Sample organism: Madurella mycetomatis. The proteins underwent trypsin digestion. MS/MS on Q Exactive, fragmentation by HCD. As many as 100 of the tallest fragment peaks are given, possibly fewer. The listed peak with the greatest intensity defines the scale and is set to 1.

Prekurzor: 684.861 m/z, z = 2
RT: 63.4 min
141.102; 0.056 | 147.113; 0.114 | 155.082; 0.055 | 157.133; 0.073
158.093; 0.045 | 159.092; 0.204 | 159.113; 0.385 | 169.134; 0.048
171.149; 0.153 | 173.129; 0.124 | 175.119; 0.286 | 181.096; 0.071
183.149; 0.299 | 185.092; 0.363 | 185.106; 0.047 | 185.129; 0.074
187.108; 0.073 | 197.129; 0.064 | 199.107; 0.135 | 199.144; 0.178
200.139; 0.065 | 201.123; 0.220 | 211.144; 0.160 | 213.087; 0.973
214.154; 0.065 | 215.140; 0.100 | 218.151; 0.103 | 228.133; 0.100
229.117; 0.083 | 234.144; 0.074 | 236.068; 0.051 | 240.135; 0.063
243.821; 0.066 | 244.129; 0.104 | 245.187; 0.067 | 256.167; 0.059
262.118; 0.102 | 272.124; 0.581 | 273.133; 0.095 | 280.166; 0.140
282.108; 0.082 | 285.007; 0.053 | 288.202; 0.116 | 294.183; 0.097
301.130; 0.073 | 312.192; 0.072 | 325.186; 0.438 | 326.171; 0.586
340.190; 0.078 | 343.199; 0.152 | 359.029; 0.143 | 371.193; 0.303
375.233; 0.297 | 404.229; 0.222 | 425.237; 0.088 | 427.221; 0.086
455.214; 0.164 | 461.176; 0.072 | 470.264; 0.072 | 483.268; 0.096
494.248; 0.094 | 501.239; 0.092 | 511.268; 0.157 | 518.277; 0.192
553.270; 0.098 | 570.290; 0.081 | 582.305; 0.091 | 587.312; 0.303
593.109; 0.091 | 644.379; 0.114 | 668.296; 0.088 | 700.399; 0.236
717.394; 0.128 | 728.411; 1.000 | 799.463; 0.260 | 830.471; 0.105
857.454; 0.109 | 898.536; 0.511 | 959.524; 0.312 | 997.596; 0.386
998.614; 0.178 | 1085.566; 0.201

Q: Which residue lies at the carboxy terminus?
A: Lysine, symbol K.

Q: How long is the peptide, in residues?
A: Residue count: 12.

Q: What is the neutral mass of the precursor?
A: The expression (m/z − 1.00728) × 2 evaluates to 1367.707 Da.

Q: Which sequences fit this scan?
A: SVPDLEPLNWAK
Confidence in the match: 99%
Could also be: none

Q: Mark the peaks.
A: [(147.113, "y1 +K"), (218.151, "y2 +A"), (404.229, "y3 +W"), (518.277, "y4 +N"), (728.411, "y6 +PL"), (857.454, "y7 +E"), (1085.566, "y9 +DL"), (187.108, "b2 +SV"), (200.139, "y2-H2O"), (201.123, "y2-NH3"), (501.239, "y4-NH3"), (159.113, "a2"), (256.167, "a3"), (325.186, "internal PLN"), (326.171, "internal PDL"), (340.190, "internal LEP"), (455.214, "internal PDLE"), (511.268, "internal PLNW"), (582.305, "internal PLNWA"), (159.092, "Imm-W")]
Apparently also in the isolation window: GDVVVVVLPDSIR, 2+, precursor 684.40. Ions: y1 175.119, b3 272.124, y2 288.202, b4 371.193, y3 375.233, b5 470.264, y5 587.312, y6 700.399, y8 898.536